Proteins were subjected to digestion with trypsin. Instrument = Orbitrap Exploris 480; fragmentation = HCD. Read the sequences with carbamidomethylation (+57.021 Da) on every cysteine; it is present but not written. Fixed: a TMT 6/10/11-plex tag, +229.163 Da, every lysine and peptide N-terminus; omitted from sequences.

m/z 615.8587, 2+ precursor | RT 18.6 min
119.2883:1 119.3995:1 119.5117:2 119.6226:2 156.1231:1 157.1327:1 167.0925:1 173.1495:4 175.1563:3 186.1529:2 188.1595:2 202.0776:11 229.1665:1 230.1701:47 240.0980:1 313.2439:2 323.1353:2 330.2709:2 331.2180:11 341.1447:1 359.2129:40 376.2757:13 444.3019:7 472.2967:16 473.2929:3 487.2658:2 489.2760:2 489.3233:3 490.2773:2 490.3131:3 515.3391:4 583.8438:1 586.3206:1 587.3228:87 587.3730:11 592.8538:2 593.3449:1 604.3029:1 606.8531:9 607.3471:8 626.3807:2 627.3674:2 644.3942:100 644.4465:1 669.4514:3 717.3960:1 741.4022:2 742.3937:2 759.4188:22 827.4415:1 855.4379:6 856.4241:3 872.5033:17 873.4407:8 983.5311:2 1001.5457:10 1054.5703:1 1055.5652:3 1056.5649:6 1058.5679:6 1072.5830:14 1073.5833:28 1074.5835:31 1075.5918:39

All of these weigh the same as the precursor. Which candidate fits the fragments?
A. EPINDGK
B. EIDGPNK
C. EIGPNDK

EIDGPNK, choice B. The matched b and y ions number 4 for A, 11 for B and 7 for C.

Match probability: 0.99
Fragment matches: 230.1701 = whole tag, 331.2180 = a1, 359.2129 = b1, 376.2757 = y1, 444.3019 = a2, 472.2967 = b2, 473.2929 = y2-17, 490.3131 = y2, 587.3228 = b3, 587.3730 = y3, 606.8531 = prec-18^2, 607.3471 = prec-17^2, 626.3807 = y4-18, 627.3674 = y4-17, 644.3942 = y4, 741.4022 = b5, 742.3937 = y5-17, 759.4188 = y5, 827.4415 = a6, 855.4379 = b6, 872.5033 = y6